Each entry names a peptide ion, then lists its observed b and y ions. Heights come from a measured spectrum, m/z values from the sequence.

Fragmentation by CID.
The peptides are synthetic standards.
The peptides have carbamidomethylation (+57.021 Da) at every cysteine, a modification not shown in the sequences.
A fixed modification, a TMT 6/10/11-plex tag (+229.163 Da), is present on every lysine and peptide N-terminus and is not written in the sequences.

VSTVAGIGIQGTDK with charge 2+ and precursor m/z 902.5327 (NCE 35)
329.239; 13 b1 / 376.276; 61 y1 / 416.271; 12 b2 / 474.272; 2 y7^2 / 491.303; 8 y2 / 517.318; 33 b3 /
592.350; 7 y3 / 616.387; 47 b4 / 649.372; 36 y4 / 687.424; 51 b5 / 744.445; 62 b6 / 777.430; 18 y5 /
857.529; 64 b7 / 890.514; 9 y6 / 914.551; 27 b8 / 947.536; 100 y7 / 1027.635; 26 b9 / 1060.620; 18 y8 /
1117.641; 66 y9 / 1155.693; 20 b10 / 1188.679; 63 y10 / 1212.715; 3 b11 / 1287.747; 15 y11 / 1313.763; 5 b12 /
1388.795; 9 y12 / 1428.790; 42 b13 / 1475.827; 26 y13

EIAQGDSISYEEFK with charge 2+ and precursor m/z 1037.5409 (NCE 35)
359.213; 27 b1 / 376.276; 12 y1 / 472.297; 29 b2 / 523.344; 29 y2 / 543.334; 24 b3 / 652.387; 25 y3 /
671.393; 28 b4 / 728.414; 9 b5 / 781.429; 17 y4 / 843.441; 100 b6 / 930.473; 23 b7 / 944.493; 19 y5 /
1031.525; 2 y6 / 1043.557; 9 b8 / 1130.589; 9 b9 / 1144.609; 11 y7 / 1231.641; 90 y8 / 1293.652; 4 b10 /
1346.668; 10 y9 / 1403.689; 34 y10 / 1422.695; 14 b11 / 1531.748; 11 y11 / 1551.738; 14 b12 / 1602.785; 23 y12 /
1698.806; 8 b13 / 1715.869; 11 y13

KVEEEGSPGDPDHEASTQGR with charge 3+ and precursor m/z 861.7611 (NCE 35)
343.752; 1 b2^2 / 408.273; 6 b3^2 / 443.212; 6 y8^2 / 461.247; 4 y4 / 472.794; 3 b4^2 / 500.726; 4 y9^2 /
537.316; 13 b5^2 / 548.279; 6 y5 / 549.252; 25 y10^2 / 565.827; 6 b6^2 / 606.766; 2 y11^2 / 609.343; 21 b7^2 /
619.316; 16 y6 / 635.276; 2 y12^2 / 657.869; 5 b8^2 / 683.803; 35 y13^2 / 686.497; 7 b2 / 727.319; 1 y14^2 /
743.893; 100 b10^2 / 748.358; 16 y7 / 755.829; 9 y15^2 / 815.539; 11 b3 / 820.351; 1 y16^2 / 849.933; 32 b12^2 /
885.417; 22 y8 / 918.462; 8 b13^2 / 944.582; 3 b4 / 949.393; 1 y18^2 / 982.984; 7 b14^2 / 998.928; 3 y19^2 /
1000.444; 6 y9 / 1018.502; 4 b15^2 / 1062.018; 5 b16^2 / 1073.624; 7 b5 / 1097.497; 60 y10 / 1112.542; 3 b17^2 /
1130.646; 4 b6 / 1205.082; 5 b19^2 / 1217.678; 16 b7 / 1269.545; 1 y12 / 1366.598; 5 y13 / 1486.779; 19 b10 /
1510.652; 3 y15

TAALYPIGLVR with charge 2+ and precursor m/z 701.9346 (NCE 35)
274.187; 1 y2 / 331.218; 22 b1 / 387.271; 1 y3 / 402.255; 31 b2 / 409.250; 1 y7^2 / 444.293; 7 y4 /
473.292; 55 b3 / 557.377; 3 y5 / 586.376; 75 b4 / 654.430; 61 y6 / 749.440; 100 b5 / 817.493; 60 y7 /
846.492; 4 b6 / 930.577; 44 y8 / 959.576; 18 b7 / 1001.614; 44 y9 / 1016.598; 18 b8 / 1072.651; 58 y10 /
1129.682; 16 b9 / 1228.750; 17 b10

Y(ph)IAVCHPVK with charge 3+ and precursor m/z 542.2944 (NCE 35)
286.702; 13 y3^2 / 355.232; 10 y4^2 / 376.276; 19 y1 / 435.247; 10 y5^2 / 473.200; 2 b1 / 475.344; 12 y2 /
484.781; 3 y6^2 / 520.300; 4 y7^2 / 527.243; 35 b6^2 / 572.397; 100 y3 / 575.770; 1 b7^2 / 576.842; 1 y8^2 /
586.284; 2 b2 / 625.304; 5 b8^2 / 657.321; 8 b3 / 709.456; 3 y4 / 756.389; 30 b4 / 916.420; 26 b5 /
1053.479; 5 b6

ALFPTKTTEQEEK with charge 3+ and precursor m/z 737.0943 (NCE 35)
301.207; 32 b1 / 376.276; 27 y1 / 414.291; 48 b2 / 505.318; 32 y2 / 558.863; 17 b6^2 / 561.360; 66 b3 /
609.387; 24 b7^2 / 634.361; 17 y3 / 658.413; 4 b4 / 659.910; 15 b8^2 / 724.432; 53 b9^2 / 725.911; 15 y8^2 /
759.460; 6 b5 / 762.419; 27 y4 / 776.435; 8 y9^2 / 788.461; 25 b10^2 / 824.962; 100 y10^2 / 852.982; 28 b11^2 /
891.462; 14 y5 / 898.496; 89 y11^2 / 917.504; 26 b12^2 / 955.038; 82 y12^2 / 992.510; 20 y6 / 1093.557; 16 y7 /
1116.718; 2 b6 / 1318.813; 4 b8 / 1447.856; 3 b9 / 1648.916; 3 y10

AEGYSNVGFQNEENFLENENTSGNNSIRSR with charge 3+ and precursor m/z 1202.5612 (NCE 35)
366.709; 1 y6^2 / 418.252; 2 y3 / 430.250; 20 b2 / 452.241; 5 y8^2 / 487.271; 12 b3 / 495.757; 5 y9^2 /
531.336; 2 y4 / 546.281; 4 y10^2 / 603.303; 31 y11^2 / 618.368; 4 y5 / 650.335; 21 b4 / 667.824; 5 y12^2 /
724.845; 62 y13^2 / 732.411; 2 y6 / 737.367; 14 b5 / 789.367; 8 y14^2 / 846.454; 10 y7 / 851.410; 44 b6 /
903.476; 2 y8 / 919.443; 13 y16^2 / 950.478; 52 b7 / 976.464; 70 y17^2 / 990.508; 6 y9 / 1007.500; 21 b8 /
1040.986; 46 y18^2 / 1091.555; 2 y10 / 1105.507; 9 y19^2 / 1154.568; 50 b9 / 1162.529; 15 y20^2 / 1205.598; 3 y11 /
1226.558; 4 y21^2 / 1282.627; 29 b10 / 1300.092; 8 y22^2 / 1328.603; 50 y23^2 / 1334.641; 3 y12 / 1378.137; 25 y24^2 /
1396.669; 17 b11 / 1435.158; 14 y25^2 / 1448.684; 7 y13 / 1478.674; 39 y26^2 / 1525.712; 31 b12 / 1560.206; 6 y27^2 /
1577.726; 2 y14 / 1588.717; 100 y28^2 / 1653.238; 53 y29^2 / 1654.755; 54 b13 / 1672.766; 14 b28^2 / 1690.810; 5 y15 /
1716.282; 43 b29^2 / 1768.798; 11 b14 / 1837.879; 2 y16 / 1915.866; 8 b15 / 1951.922; 3 y17

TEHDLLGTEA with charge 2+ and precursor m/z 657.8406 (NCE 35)
219.098; 2 y2 / 320.145; 3 y3 / 331.218; 2 b1 / 377.167; 5 y4 / 413.219; 42 b5^2 / 460.260; 5 b2 /
469.761; 45 b6^2 / 490.251; 12 y5 / 498.272; 35 b7^2 / 548.795; 25 b8^2 / 597.319; 7 b3 / 603.335; 11 y6 /
613.317; 100 b9^2 / 712.346; 16 b4 / 718.362; 2 y7 / 825.430; 32 b5 / 855.421; 1 y8 / 938.514; 49 b6 /
995.536; 12 b7 / 1096.584; 3 b8

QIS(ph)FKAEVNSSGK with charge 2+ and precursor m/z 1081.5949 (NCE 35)
358.229; 32 b1 / 376.276; 14 y1 / 433.297; 26 y2 / 471.313; 42 b2 / 475.261; 2 y7^2 / 520.329; 20 y3 /
607.361; 24 y4 / 671.862; 1 b7^2 / 689.409; 8 y9^2 / 721.404; 46 y5 / 762.943; 18 y10^2 / 778.418; 100 b9^2 /
785.380; 2 b4 / 820.473; 56 y6 / 821.934; 32 b10^2 / 846.442; 13 y11^2 / 893.961; 10 b12^2 / 902.984; 20 y12^2 /
949.515; 34 y7 / 1020.552; 65 y8 / 1142.638; 28 b5 / 1213.675; 14 b6 / 1342.717; 24 b7 / 1377.810; 33 y9 /
1441.786; 18 b8 / 1524.879; 73 y10 / 1555.829; 8 b9 / 1642.861; 1 b10 / 1691.877; 13 y11 / 1786.914; 3 b12 /
1804.961; 5 y12

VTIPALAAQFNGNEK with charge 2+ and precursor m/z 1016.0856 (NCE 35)
329.239; 10 b1 / 376.276; 6 y1 / 430.286; 28 b2 / 505.318; 3 y2 / 543.370; 46 b3 / 619.361; 2 y3 /
640.423; 2 b4 / 676.383; 9 y4 / 711.460; 10 b5 / 744.904; 7 y12^2 / 790.426; 11 y5 / 801.446; 1 y13^2 /
824.544; 15 b6 / 895.581; 14 b7 / 937.494; 17 y6 / 966.619; 8 b8 / 1065.553; 10 y7 / 1094.677; 8 b9 /
1136.590; 22 y8 / 1207.627; 22 y9 / 1241.745; 4 b10 / 1320.711; 9 y10 / 1355.788; 4 b11 / 1391.748; 3 y11 /
1488.801; 100 y12 / 1526.853; 2 b13 / 1601.885; 6 y13 / 1655.895; 4 b14 / 1702.932; 10 y14

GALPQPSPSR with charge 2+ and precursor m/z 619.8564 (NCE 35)
175.119; 2 y1 / 272.148; 1 y5^2 / 287.192; 13 b1 / 358.229; 52 b2 / 359.204; 16 y3 / 446.236; 2 y4 /
471.313; 92 b3 / 543.289; 24 y5 / 568.366; 3 b4 / 671.347; 2 y6 / 696.424; 68 b5 / 768.400; 100 y7 /
793.477; 1 b6 / 880.509; 36 b7 / 881.484; 26 y8 / 952.521; 10 y9 / 1064.594; 9 b9

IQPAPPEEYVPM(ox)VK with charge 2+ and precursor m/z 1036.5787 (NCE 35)
343.254; 25 b1 / 376.276; 25 y1 / 471.313; 75 b2 / 475.344; 12 y2 / 639.403; 75 b4 / 717.381; 25 y10^2 /
719.432; 100 y4 / 818.501; 12 y5 / 962.551; 25 b7 / 981.564; 12 y6 / 1254.657; 25 b9 / 1353.725; 88 b10 /
1433.755; 62 y10 / 1601.845; 38 y12